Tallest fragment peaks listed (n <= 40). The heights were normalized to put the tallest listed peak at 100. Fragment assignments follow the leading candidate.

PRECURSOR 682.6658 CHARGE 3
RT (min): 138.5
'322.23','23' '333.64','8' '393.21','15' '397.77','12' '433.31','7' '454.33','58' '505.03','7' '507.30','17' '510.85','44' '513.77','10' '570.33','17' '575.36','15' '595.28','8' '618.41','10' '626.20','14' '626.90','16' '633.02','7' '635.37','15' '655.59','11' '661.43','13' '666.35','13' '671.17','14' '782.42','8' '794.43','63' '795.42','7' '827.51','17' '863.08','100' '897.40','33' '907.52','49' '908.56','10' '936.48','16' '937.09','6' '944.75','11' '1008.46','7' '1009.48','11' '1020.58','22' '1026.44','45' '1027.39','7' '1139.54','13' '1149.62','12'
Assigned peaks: 322.23 (y2 +FR), 393.21 (y3 +A), 507.30 (y4 +N), 635.37 (y5 +Q), 782.42 (y6 +M[+15.9949]), 897.40 (y7 +D), 1026.44 (y8 +E), 513.77 (y8++), 1139.54 (y9 +L), 570.33 (y9++), 626.90 (y10++ +L), 595.28 (b3 +[+229.1629]-SDY), 666.35 (b4 +A), 333.64 (b4++), 794.43 (b5 +Q), 397.77 (b5++), 907.52 (b6 +L), 454.33 (b6++), 1020.58 (b7 +L), 510.85 (b7++), 1149.62 (b8 +E), 575.36 (b8++), 633.02 (b9++ +D), 827.51 (b12++ +M[+15.9949]QN), 863.08 (b13++ +A), 936.48 (b14++ +F), 1008.46 (y8-H2O), 795.42 (b5 M+1), 908.56 (b6 M+1), 1027.39 (y8 M+1)
Putative peptide: [+229.1629]-SDYAQLLEDM[+15.9949]QNAFR
ID confidence: 0.99
Mods: a TMT 6/10/11-plex tag on the N-terminus and oxidation on M10
Elemental formula: C85[13C]4H137N22[15N]O30S
Precursor mass error: +1.4 ppm
Measured neutral mass: 2044.976 Da
Order not fixed by the main ion series: S1-Y3

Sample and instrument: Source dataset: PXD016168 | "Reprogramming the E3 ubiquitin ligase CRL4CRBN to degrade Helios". The sample was sourced from Homo sapiens. The sample: run type: fraction series; strain: Jurkat; material: cells; health: T-cell acute lymphoblastic leukemia cell line; time: 4 hours; tmt channels: vehicle (DMSO) x3, ALV1 1 µM, ALV2 1 µM; fraction: 7. Peptides were produced with trypsin as the protease. Fragment spectra were generated by CID and measured on Orbitrap Fusion Lumos. Fragment m/z values are accurate only to about 0.5.